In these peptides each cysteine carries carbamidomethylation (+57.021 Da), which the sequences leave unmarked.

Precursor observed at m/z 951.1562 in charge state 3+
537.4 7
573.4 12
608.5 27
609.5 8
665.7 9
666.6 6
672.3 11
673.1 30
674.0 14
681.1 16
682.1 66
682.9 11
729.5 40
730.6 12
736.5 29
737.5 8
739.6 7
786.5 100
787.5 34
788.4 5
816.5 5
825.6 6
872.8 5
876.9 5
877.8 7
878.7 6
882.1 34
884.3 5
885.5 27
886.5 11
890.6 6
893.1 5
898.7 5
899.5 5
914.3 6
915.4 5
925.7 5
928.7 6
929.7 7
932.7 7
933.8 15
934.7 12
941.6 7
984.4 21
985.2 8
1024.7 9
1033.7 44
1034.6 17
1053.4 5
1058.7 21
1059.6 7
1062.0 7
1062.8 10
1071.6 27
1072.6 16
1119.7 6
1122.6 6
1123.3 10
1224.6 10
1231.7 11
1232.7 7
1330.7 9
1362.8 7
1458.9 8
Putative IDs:
#1 AQPVLVQPGQTGAMTSTLWVGPEIQDK (confidence 90%)
PTMs: none | Elemental formula: C126H203N33O40S | Theoretical neutral mass: 2850.4586 Da | Error: -4.1 ppm | Matched intensity: 57% | Cleavages seen: 9 of 26 | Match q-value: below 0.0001 | Observed mass: 2850.447 Da
Annotated peaks:
- y6, 729.5
- y7 +G, 786.5
- y8 +V, 885.5
- y9 +W, 1071.6
- y20(2+), 1058.7
- y21(2+) +Q, 1122.6
- b6, 608.5
- b7 +Q, 736.5
- b9 +PG, 890.6
- b11 +QT, 1119.7
- b19(2+), 984.4
- b20(2+) +V, 1033.7
- b21(2+) +G, 1062.0
- b24(2+) +PEI, 1231.7
- b8-17, 816.5
- b14-18(2+), 681.1
- b17-18(2+), 825.6
- b18-18(2+), 882.1
- b20-18(2+), 1024.7
- b6 13C, 609.5
- y6 13C, 730.6
- y7 13C, 787.5
- y8 13C, 886.5
- y9 13C, 1072.6

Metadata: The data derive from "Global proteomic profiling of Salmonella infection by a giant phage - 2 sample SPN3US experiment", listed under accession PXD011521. enzyme=trypsin. The instrument in this experiment was LTQ Orbitrap Velos. Fragment tolerance: 0.5 m/z.